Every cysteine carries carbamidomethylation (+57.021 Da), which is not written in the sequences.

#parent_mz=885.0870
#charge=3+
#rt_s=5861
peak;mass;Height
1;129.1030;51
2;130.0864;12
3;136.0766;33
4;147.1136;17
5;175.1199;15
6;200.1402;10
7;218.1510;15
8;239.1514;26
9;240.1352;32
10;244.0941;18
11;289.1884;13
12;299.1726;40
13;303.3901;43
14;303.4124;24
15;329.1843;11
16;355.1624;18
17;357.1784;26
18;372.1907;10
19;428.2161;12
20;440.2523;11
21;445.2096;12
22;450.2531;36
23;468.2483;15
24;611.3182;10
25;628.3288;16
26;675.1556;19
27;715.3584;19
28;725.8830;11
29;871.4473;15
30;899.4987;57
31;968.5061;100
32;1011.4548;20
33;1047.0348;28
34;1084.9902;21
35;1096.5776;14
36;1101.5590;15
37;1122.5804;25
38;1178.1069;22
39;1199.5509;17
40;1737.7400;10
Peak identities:
- 129.10: y1-H2O
- 130.09: y1-NH3
- 147.11: y1
- 200.14: y2-H2O
- 218.15: y2
- 239.15: b2-H2O
- 240.14: b2-NH3
- 289.19: y3
- 355.16: b3-NH3
- 372.19: b3
- 450.25: y8++
- 468.25: b4-NH3
- 611.32: int PREVE
- 628.33: y6-H2O
- 899.50: y8
- 1011.45: y18++
- 1084.99: y19++
- 1101.56: y10
Plausible peptides:
* QKDIFSMDVTEEESDPREVEAAK (strong, 90%)
Monoisotopic mass: 2652.2225 Da | Share of listed intensity explained: 43% | Bonds covered: 8 of 22 | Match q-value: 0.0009
Likely interfering peptide: QGIYVNTEGRPQQTLPGVSPPGMAR [z=3] - y1 175.12, b3 299.17, y7 715.36, y9 871.45, y10 968.51

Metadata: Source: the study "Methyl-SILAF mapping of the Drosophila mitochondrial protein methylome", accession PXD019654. The specimen is from Drosophila melanogaster. Protease: trypsin. Ion dissociation was performed by HCD.